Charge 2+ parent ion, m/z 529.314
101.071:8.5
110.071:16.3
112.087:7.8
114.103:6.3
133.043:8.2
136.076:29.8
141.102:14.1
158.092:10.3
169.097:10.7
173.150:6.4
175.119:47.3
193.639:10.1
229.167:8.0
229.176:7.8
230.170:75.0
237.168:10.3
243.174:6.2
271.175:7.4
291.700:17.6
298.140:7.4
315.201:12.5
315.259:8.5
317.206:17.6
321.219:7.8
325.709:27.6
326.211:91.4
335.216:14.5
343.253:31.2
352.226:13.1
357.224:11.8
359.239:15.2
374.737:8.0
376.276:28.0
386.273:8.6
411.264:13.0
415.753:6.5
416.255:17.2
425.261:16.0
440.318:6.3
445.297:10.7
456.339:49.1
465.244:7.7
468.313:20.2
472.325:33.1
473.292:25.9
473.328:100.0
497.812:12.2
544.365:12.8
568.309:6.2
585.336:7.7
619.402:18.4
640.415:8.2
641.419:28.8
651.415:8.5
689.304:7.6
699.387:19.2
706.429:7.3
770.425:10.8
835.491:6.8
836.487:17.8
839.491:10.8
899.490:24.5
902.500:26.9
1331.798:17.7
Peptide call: [+229.1629]-SGVPEALR - very likely, 95%
Modified residues: a TMT 6/10/11-plex tag on the N-terminus; Calculated monoisotopic mass: 1056.6130 Da; Explained intensity: 22%; From protein: Rab GTPase-activating protein 1-like (RABGAP1L, Q5R372); Stretches of unproven order: G2-V3, P4-E5
Peak labels:
101.071:8.5 = n/a
110.071:16.3 = n/a
112.087:7.8 = R-NH3 immonium
114.103:6.3 = n/a
133.043:8.2 = n/a
136.076:29.8 = n/a
141.102:14.1 = n/a
158.092:10.3 = y1-NH3
169.097:10.7 = n/a
173.150:6.4 = n/a
175.119:47.3 = y1
193.639:10.1 = n/a
229.167:8.0 = n/a
229.176:7.8 = n/a
230.170:75.0 = whole tag
237.168:10.3 = n/a
243.174:6.2 = n/a
271.175:7.4 = y2-NH3
291.700:17.6 = n/a
298.140:7.4 = n/a
315.201:12.5 = n/a
315.259:8.5 = n/a
317.206:17.6 = b1
321.219:7.8 = n/a
325.709:27.6 = n/a
326.211:91.4 = n/a
335.216:14.5 = n/a
343.253:31.2 = n/a
352.226:13.1 = n/a
357.224:11.8 = n/a
359.239:15.2 = y3
374.737:8.0 = n/a
376.276:28.0 = n/a
386.273:8.6 = n/a
411.264:13.0 = n/a
415.753:6.5 = n/a
416.255:17.2 = n/a
425.261:16.0 = n/a
440.318:6.3 = n/a
445.297:10.7 = a3
456.339:49.1 = n/a
465.244:7.7 = n/a
468.313:20.2 = n/a
472.325:33.1 = n/a
473.292:25.9 = b3
473.328:100.0 = n/a
497.812:12.2 = n/a
544.365:12.8 = n/a
568.309:6.2 = y5-NH3
585.336:7.7 = y5
619.402:18.4 = n/a
640.415:8.2 = n/a
641.419:28.8 = n/a
651.415:8.5 = n/a
689.304:7.6 = n/a
699.387:19.2 = b5
706.429:7.3 = n/a
770.425:10.8 = b6
835.491:6.8 = n/a
836.487:17.8 = n/a
839.491:10.8 = n/a
899.490:24.5 = n/a
902.500:26.9 = n/a
1331.798:17.7 = n/a

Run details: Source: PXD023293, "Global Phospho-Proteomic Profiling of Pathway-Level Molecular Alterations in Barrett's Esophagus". Sample species: Homo sapiens. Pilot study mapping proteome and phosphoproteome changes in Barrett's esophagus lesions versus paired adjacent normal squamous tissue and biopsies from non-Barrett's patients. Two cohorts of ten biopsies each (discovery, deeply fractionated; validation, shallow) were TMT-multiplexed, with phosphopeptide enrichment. The sample: material: esophageal biopsy; multiplexed: Barrett's esophagus, paired adjacent normal and non-Barrett's control biopsies. The sample was digested using trypsin. Instrument of acquisition: Q Exactive HF-X. Note that fragments of known charge are reported as if singly charged.